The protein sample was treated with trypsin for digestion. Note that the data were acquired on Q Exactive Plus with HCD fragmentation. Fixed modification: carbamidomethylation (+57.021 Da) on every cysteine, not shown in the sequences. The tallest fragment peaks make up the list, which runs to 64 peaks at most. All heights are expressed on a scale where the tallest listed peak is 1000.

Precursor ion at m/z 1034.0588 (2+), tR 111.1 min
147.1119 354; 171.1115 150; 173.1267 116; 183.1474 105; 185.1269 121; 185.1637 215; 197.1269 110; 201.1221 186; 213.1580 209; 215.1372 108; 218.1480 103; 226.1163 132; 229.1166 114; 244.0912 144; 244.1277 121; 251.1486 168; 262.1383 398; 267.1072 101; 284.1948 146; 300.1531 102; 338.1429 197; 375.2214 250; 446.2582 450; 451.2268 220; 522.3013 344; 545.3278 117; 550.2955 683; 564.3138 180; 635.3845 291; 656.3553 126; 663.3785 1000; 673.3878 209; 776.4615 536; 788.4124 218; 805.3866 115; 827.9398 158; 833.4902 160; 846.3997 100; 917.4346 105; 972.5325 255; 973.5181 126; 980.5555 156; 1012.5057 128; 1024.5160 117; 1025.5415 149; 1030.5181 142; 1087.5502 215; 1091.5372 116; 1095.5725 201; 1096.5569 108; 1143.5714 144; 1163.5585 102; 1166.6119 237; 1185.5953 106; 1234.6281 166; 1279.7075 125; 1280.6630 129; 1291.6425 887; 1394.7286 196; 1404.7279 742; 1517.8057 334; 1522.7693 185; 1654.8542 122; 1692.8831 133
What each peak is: 147.1119 (y1), 171.1115 (IG internal), 185.1269 (IA internal), 185.1637 (a2), 201.1221 (LD-CO internal), 213.1580 (b2), 229.1166 (LD internal), 244.0912 (DQ internal), 244.1277 (y2-H2O), 251.1486 (HL internal), 262.1383 (y2), 267.1072 (EH internal), 284.1948 (b3), 300.1531 (DAL internal), 338.1429 (AEH internal), 375.2214 (y3), 446.2582 (y4), 451.2268 (IAEH internal), 522.3013 (a5), 545.3278 (y5), 550.2955 (b5), 635.3845 (a6), 656.3553 (y6-NH3), 663.3785 (b6), 673.3878 (y6), 776.4615 (b7), 788.4124 (y7), 827.9398 (y15++), 833.4902 (b8), 972.5325 (y9), 980.5555 (b9), 1025.5415 (precursor-NH3++), 1087.5502 (y10), 1095.5725 (b10), 1166.6119 (b11), 1234.6281 (y11), 1279.7075 (b12), 1291.6425 (y12), 1394.7286 (b13), 1404.7279 (y13), 1517.8057 (y14), 1522.7693 (b14), 1654.8542 (y15), 1692.8831 (b16)
Candidates, best first:
* VIAEHLIGFDALDQVAIDK [0.99]
Chemical formula: C94H151N23O29
Theoretical neutral mass: 2066.1048 Da
Mass error: -0.9 ppm
Share of listed intensity explained: 83%
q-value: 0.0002
Precursor neutral mass: 2066.103 Da
Order not fixed by the main ion series: V1-I2